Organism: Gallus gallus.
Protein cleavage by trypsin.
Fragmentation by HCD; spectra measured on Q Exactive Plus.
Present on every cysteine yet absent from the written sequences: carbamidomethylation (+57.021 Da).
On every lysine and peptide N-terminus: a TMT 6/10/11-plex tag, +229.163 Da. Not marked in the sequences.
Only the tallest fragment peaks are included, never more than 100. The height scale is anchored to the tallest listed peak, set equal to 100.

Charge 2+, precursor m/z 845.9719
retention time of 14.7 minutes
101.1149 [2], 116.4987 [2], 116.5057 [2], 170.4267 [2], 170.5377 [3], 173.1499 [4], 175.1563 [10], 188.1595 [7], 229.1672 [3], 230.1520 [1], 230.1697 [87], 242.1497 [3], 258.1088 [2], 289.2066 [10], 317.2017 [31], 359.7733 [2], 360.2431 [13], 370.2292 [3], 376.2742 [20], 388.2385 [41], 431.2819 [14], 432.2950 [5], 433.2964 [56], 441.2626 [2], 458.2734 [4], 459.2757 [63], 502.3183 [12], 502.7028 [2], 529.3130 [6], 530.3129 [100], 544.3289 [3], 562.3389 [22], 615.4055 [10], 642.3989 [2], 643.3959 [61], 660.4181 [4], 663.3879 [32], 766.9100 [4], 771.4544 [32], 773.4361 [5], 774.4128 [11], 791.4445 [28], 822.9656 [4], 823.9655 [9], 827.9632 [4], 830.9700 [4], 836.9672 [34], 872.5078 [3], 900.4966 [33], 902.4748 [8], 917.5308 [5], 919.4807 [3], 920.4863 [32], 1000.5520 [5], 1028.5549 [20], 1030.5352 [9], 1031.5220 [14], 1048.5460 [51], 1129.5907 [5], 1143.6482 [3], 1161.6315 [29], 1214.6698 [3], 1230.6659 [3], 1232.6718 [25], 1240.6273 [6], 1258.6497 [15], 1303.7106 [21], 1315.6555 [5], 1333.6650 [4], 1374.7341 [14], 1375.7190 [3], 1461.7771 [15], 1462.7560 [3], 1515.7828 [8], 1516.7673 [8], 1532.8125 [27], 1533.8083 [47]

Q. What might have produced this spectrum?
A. SAAAIQEQTEGK
Match probability: 99%

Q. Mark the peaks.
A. 530.3129: b4+, 230.1697: tag ion, 459.2757: b3+, 643.3959: b5+, 433.2964: y2+, 1048.5460: y7+, 388.2385: b2+, 836.9672: p-H2O++, 900.4966: b7+, 771.4544: b6+, 663.3879: y4+, 920.4863: y6+, 317.2017: b1+, 1161.6315: y8+, 791.4445: y5+, 1232.6718: y9+, 562.3389: y3+, 1303.7106: y10+, 376.2742: y1+, 1028.5549: b8+, 1258.6497: b10+, 1374.7341: y11+, 1031.5220: y7-NH3+, 431.2819: a3+, 360.2431: a2+, 502.3183: a4+, 774.4128: y5-NH3+, 615.4055: a5+, 289.2066: a1+, 1030.5352: y7-H2O+, 902.4748: y6-H2O+, 1240.6273: b10-H2O+, 773.4361: y5-H2O+, 1315.6555: b11+, 872.5078: a7+, 242.1497: int(IQ), 370.2292: b2-H2O+, 544.3289: y3-H2O+, 258.1088: int(QE), 441.2626: b3-H2O+

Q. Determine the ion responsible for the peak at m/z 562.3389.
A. The ion y3+ gives the peak at m/z 562.3389; it corresponds to the last 3 residues (EGK), charge 1+.

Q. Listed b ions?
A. b1, b2, b3, b4, b5, b6, b7, b8, b10 and b11.